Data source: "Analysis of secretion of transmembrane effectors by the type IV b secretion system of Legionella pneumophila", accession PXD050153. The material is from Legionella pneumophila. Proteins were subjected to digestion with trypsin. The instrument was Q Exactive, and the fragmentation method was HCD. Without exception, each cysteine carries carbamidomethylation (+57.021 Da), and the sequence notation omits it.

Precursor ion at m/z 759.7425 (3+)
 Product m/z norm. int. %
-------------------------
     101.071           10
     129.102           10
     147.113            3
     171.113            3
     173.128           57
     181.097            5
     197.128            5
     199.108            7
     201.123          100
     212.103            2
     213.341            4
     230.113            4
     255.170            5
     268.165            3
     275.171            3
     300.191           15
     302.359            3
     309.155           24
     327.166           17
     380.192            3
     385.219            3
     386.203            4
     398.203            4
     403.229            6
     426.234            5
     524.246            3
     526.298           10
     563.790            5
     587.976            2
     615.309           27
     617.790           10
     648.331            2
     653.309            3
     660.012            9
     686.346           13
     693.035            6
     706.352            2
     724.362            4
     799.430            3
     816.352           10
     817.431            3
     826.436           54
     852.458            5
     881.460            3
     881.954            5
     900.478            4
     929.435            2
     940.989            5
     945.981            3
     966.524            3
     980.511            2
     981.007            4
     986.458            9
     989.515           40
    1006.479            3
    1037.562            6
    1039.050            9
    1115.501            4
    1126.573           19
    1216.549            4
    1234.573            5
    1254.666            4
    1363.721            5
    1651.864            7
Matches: {"TVVPTQPGGSVKPETIAPDQQK": "very high, 99%"}
Modifications: none
Elemental formula: C99H165N27O34
Precursor error: +2.0 ppm
Explained intensity: 83%
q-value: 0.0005
Protein: Calmodulin-dependent glutamylase SidJ (sidJ, Q5ZTK6)
Measured neutral mass: 2276.206 Da
Peaks accounted for: 201.12 b2 | 173.13 a2 | 826.44 y16++ | 989.52 y19++ | 615.31 y5 | 309.16 internal PTQ-H2O | 1126.57 y10 | 327.17 internal PTQ | 300.19 b3 | 686.35 y6 | 129.10 y1-H2O | 101.07 imm Q | 526.30 internal PGGSVK | 660.01 y19+++ | 1039.05 y20++ | 1651.86 y16 | 199.11 internal PT | 403.23 y3 | 693.04 y20+++ | 881.95 y17-NH3++ | 197.13 internal VP | 940.99 y18++ | 563.79 y10++ | 181.10 internal PT-H2O | 426.23 internal VPTQ | 398.20 internal PGGSV | 981.01 y19-NH3++ | 230.11 internal TQ | 900.48 y8 | 386.20 y3-NH3 | 1254.67 y11 | 385.22 y3-H2O | 799.43 y7 | 817.43 y16-H2O++ | 171.11 internal PT-CO | 881.46 y17-H2O++ | 147.11 y1 | 275.17 y2 | 212.10 internal PGG | 980.51 y19-H2O++